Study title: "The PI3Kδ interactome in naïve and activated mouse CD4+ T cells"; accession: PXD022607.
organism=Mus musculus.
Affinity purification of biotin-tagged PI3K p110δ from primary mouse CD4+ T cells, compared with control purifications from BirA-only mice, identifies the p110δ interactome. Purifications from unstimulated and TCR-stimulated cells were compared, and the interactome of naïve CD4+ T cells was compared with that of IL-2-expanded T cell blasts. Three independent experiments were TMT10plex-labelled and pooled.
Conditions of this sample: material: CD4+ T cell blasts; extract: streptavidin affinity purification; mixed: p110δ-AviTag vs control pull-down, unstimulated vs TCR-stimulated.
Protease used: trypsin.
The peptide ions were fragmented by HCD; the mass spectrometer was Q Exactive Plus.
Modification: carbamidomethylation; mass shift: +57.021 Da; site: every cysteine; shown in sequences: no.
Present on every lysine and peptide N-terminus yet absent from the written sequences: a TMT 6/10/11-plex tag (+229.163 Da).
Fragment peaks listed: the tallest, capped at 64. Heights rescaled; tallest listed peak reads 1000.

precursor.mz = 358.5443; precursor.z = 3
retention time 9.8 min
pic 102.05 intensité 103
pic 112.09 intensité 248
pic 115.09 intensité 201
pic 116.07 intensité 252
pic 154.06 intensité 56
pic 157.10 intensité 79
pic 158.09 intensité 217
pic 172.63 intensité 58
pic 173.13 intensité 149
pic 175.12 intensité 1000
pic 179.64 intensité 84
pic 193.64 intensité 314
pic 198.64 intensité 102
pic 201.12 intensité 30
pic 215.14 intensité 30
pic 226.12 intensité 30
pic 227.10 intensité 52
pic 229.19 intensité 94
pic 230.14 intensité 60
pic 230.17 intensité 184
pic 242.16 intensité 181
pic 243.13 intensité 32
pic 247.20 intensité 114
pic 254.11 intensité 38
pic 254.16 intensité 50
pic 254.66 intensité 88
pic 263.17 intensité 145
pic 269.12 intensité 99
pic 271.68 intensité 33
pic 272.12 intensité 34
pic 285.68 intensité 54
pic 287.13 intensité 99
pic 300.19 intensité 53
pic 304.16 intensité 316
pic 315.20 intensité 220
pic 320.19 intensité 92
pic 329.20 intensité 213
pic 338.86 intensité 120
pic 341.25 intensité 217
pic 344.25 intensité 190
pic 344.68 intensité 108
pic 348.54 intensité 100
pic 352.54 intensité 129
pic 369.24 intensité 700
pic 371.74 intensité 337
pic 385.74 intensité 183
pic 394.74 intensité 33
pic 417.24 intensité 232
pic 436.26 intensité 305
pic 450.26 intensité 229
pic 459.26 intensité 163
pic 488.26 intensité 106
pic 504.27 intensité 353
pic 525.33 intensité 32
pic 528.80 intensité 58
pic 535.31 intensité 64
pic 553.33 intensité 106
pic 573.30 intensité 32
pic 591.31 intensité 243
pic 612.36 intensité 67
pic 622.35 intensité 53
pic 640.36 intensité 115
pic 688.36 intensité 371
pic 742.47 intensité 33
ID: RSPSLER
Confidence: more likely than not, 75%
Also possible: RPSSLER (less likely, 25%)
These differ by one swap of neighbours.
Peak annotations, assuming the first:
  102.05 E immonium
  112.09 R-NH3 immonium
  158.09 y1-NH3+
  173.13 int SL-CO
  175.12 y1+
  193.64 b1++
  201.12 int SL
  215.14 int LE-CO
  230.17 whole tag
  243.13 int LE
  254.11 int SPS-H2O
  272.12 int SPS
  285.68 b3++
  287.13 y2-NH3+
  304.16 y2+
  320.19 b4-H2O++
  329.20 b4++
  344.68 y6++
  352.54 parent-H2O+++
  385.74 b5++
  417.24 y3+
  450.26 b6++
  504.27 y4+
  553.33 b3-NH3+
  640.36 b4-NH3+
  688.36 y6+